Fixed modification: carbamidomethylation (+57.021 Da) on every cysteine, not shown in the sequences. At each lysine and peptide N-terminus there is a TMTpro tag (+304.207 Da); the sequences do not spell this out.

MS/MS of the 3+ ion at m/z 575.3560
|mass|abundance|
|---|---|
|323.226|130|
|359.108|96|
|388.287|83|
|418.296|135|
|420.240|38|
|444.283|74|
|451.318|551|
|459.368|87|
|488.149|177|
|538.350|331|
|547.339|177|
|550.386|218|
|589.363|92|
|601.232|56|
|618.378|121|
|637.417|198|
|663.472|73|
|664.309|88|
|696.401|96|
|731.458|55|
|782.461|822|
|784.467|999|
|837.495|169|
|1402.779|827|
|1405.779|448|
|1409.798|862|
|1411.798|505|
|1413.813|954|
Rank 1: LEALRAEVSK [99%]
Modifications: only the fixed ones
Theoretical neutral mass: 1723.0489 Da
Backbone bonds with an ion: 8 of 9
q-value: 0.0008
Species: Homo sapiens
Precursor neutral mass: 1723.046 Da
Fragment ions:
418.296: b1+
444.283: b5++
451.318: y1+
538.350: y2+
547.339: b2+
589.363: y8++
618.378: b3+
637.417: y3+
731.458: b4+
837.495: y5+

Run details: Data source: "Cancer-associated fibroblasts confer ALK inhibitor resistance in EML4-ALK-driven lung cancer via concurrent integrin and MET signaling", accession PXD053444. The sample was sourced from Homo sapiens. Sample conditions: run type: fraction series; extract: whole proteome (no phospho-enrichment); tmt channels: vehicle (DMSO) or ALK inhibitor (AL1), monoculture or coculture with fibroblasts, 4 replicates each; fraction: 19. The protease here was trypsin. The measurements were made on Q Exactive.